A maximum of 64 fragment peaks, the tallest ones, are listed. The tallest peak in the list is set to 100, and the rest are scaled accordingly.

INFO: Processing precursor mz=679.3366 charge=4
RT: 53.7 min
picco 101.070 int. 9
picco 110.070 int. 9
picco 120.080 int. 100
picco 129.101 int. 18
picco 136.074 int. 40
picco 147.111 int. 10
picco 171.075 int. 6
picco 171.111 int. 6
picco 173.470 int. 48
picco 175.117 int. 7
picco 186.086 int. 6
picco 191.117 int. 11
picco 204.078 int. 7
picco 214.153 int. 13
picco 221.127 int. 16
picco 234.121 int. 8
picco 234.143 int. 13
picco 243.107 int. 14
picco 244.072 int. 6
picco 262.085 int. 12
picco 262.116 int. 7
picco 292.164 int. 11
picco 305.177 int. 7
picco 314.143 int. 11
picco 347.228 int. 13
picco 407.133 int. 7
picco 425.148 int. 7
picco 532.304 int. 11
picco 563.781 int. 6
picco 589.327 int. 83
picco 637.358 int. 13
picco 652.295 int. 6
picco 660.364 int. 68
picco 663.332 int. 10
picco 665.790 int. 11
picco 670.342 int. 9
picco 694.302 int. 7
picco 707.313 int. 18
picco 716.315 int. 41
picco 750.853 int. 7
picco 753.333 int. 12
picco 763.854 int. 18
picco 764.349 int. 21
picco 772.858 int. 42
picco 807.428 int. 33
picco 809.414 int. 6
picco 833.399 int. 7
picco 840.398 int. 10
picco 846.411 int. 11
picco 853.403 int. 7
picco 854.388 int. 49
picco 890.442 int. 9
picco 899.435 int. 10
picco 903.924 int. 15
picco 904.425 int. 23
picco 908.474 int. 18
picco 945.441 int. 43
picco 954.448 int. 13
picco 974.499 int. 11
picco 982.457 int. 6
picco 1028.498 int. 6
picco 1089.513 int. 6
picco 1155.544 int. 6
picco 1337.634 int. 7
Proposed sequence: C[+57.0215]TYKPTQEGQHTIYVTFAGGQISK
ID confidence: 0.99
Theoretical neutral mass: 2713.3170 Da; Precursor mass error: +0.1 ppm; Bond coverage: 14 of 23; Order taken from the database: C1-T2, K4-H11, G20-Q21
Annotation: 147.111 [y1] | 234.143 [y2] | 347.228 [y3] | 532.304 [y5] | 589.327 [y6] | 660.364 [y7] | 807.428 [y8] | 908.474 [y9] | 262.085 [b2] | 425.148 [b3] | 665.790 [b11^2+] | 716.315 [b12^2+] | 772.858 [b13^2+] | 854.388 [b14^2+] | 903.924 [b15^2+] | 954.448 [b16^2+] | 129.101 [y1-18] | 244.072 [b2-18] | 407.133 [b3-18] | 707.313 [b12-18^2+] | 763.854 [b13-18^2+] | 764.349 [b13-17^2+] | 945.441 [b16-18^2+] | 186.086 [int. GQ] | 243.107 [int. GGQ] | 292.164 [int. YK] | 314.143 [int. AGGQ] | 101.070 [imm. Q] | 110.070 [imm. H] | 120.080 [imm. F] | 136.074 [imm. Y] | 904.425 [b15^2+ isotope]

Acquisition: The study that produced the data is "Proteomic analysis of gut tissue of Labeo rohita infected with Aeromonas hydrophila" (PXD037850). This sample is of Labeo rohita origin. Sample details: material: intestine tissue; treatment: vehicle (PBS injection); time: 48 hours post infection. Peptides were produced with trypsin as the protease. Acquisition details: instrument Orbitrap Fusion, fragmentation HCD.